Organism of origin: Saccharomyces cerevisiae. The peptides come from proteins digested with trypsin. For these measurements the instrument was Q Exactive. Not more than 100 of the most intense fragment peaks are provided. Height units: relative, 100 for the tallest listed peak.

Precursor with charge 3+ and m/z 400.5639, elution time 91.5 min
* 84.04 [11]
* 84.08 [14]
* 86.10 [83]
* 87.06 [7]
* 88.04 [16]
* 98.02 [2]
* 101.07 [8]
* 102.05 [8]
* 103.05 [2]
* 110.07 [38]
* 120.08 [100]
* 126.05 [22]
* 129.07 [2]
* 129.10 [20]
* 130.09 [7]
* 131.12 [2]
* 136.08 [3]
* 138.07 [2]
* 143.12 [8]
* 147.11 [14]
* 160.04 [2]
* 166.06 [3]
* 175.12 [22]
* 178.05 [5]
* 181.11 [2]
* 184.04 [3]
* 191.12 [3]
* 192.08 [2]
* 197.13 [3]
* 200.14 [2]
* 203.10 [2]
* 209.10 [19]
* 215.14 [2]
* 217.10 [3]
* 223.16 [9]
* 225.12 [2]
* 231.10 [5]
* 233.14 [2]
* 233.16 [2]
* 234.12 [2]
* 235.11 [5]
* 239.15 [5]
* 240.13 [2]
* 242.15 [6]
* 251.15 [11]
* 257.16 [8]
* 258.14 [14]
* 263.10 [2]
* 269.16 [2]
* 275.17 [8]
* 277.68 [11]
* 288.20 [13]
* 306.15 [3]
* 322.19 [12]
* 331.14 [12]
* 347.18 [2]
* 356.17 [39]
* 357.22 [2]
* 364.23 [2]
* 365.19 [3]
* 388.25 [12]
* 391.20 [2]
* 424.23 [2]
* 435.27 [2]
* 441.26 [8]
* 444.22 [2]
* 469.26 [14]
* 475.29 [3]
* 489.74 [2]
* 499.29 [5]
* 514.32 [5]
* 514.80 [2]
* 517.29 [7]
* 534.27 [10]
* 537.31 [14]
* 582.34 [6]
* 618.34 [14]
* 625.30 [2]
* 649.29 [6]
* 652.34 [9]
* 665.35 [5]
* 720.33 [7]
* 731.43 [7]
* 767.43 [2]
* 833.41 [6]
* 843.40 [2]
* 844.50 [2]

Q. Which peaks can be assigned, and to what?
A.
  147.11 y1 +K
  275.17 y2 +Q
  388.25 y3 +L
  517.29 y4 +E
  618.34 y5 +T
  731.43 y6 +L
  844.50 y7 +I
  356.17 b3 +FAH
  469.26 b4 +I
  582.34 b5 +L
  129.10 y1-H2O
  130.09 y1-NH3
  257.16 y2-H2O
  258.14 y2-NH3
  499.29 y4-H2O
  191.12 a2
  181.11 int. AH-CO
  197.13 int. LT-H2O
  203.10 int. TE-CO
  209.10 int. AH
  215.14 int. LT
  223.16 int. HI-CO
  231.10 int. TE
  242.15 int. LQ
  251.15 int. HI
  322.19 int. AHI
  364.23 int. HIL
  435.27 int. AHIL
  84.04 imm(E-H2O)
  84.08 imm(K-NH3)
  86.10 imm(L/I)
  101.07 imm(Q)
  102.05 imm(E)
  110.07 imm(H)
  120.08 imm(F)

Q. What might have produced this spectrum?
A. FAHILTELQK - very strong, 99%

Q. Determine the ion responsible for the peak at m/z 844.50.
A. The ion y7 gives the peak at m/z 844.50; it corresponds to the last 7 residues (ILTELQK), charge 1+.

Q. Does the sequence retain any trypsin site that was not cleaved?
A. Zero.

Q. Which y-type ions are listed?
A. y1, y2, y3, y4, y5, y6 and y7.

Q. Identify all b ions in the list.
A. b3, b4 and b5.